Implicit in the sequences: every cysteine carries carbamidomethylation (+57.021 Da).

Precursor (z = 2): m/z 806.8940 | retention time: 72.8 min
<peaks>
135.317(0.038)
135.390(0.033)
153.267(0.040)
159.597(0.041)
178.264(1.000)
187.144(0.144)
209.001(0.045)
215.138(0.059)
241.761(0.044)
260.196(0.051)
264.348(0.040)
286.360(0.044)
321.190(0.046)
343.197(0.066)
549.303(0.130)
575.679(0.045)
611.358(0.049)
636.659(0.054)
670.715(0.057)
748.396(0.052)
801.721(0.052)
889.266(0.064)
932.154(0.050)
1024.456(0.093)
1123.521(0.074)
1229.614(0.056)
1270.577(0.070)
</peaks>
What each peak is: none made
Best hit: none found

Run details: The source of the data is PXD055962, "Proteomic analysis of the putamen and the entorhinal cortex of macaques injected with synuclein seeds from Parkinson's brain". Recorded for this sample: organism: Papio (baboon). Peptides were produced with trypsin as the protease. Setup: Orbitrap Fusion Lumos, HCD.